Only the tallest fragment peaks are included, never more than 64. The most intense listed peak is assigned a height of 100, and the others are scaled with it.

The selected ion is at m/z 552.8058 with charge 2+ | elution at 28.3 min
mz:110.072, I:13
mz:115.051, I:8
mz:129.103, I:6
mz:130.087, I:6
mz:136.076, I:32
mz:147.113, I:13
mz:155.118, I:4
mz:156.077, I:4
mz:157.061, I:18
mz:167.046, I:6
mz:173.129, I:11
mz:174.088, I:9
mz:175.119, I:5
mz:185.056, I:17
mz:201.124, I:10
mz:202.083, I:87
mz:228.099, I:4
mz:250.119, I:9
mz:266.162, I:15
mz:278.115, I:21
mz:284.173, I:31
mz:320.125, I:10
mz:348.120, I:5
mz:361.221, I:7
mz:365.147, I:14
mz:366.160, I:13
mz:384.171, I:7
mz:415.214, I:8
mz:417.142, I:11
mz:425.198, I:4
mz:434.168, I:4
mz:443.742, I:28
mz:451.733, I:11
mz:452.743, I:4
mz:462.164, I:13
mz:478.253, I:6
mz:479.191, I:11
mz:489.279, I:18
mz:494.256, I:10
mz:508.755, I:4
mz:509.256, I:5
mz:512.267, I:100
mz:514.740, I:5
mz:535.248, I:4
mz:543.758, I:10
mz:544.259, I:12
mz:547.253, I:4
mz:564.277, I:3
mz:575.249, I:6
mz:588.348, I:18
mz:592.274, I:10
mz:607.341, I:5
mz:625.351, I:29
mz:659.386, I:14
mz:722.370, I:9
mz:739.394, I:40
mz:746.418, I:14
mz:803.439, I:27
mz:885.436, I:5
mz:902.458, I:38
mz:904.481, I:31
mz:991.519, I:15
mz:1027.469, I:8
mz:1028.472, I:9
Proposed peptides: {"LSTGSAVQSVR": 0.99}
PTMs: none; Chemical formula: C45H81N15O17; Calculated monoisotopic mass: 1103.5935 Da; Precursor error: +3.2 ppm; Explained intensity: 21%; Bond coverage: 9 of 10; Protein: Glycine cleavage system H protein (Gcsh, G3I0A8); Location: 38-48; Species: Cricetulus griseus; Order not shown by the fragments: S9-V10
Assigned peaks:
173.129  a2
175.119  y1
201.124  b2
361.221  y3
443.742  y9-H2O(2+)
452.743  y9(2+)
489.279  y4
588.348  y5
659.386  y6
746.418  y7
803.439  y8
904.481  y9
991.519  y10

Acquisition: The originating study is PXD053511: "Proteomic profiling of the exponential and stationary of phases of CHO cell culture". The specimen is from Cricetulus griseus. Sample conditions: strain: CHO-K1GS (non-antibody producing); material: cell pellet; medium: CD FortiCHO with 4 mM L-glutamine; treatment: cycloheximide before harvest; dose: 100 µg/ml for 5 min; time: 96 h (exponential phase). Peptides were produced with trypsin as the protease. Precursors were fragmented using HCD; instrument: Orbitrap Eclipse.